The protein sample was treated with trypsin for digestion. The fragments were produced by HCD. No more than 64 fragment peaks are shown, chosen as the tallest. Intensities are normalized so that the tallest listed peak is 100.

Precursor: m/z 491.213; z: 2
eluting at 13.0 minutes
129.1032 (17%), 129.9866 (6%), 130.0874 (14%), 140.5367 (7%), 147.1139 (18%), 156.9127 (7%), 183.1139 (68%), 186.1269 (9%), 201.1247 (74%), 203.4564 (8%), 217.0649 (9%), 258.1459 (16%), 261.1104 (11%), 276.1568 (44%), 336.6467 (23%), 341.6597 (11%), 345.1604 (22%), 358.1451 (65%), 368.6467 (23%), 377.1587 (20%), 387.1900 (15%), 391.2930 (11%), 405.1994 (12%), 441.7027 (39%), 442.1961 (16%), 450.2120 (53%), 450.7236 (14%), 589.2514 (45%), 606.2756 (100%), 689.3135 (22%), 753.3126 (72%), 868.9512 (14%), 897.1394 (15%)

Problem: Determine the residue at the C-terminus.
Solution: K (lysine).

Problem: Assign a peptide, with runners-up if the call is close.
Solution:
#1 EVM(ox)NSEEK, 99%

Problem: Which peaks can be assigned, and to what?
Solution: 147.1139 [y1] | 276.1568 [y2] | 405.1994 [y3] | 606.2756 [y5] | 753.3126 [y6] | 377.1587 [y6++] | 129.1032 [y1-H2O] | 130.0874 [y1-NH3] | 258.1459 [y2-H2O] | 387.1900 [y3-H2O] | 589.2514 [y5-NH3] | 689.3135 [y6-CH4SO] | 345.1604 [y6-CH4SO++] | 368.6467 [y6-NH3++] | 358.1451 [b3-H2O] | 201.1247 [a2]

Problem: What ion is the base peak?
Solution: m/z 606.2756 is y5: the last 5 residues (NSEEK), charge 1+.

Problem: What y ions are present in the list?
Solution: y1, y2, y3, y5 and y6.

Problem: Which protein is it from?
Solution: Mitogen-activated protein kinase 10 (MAPK10, P53779), residues 397 to 404.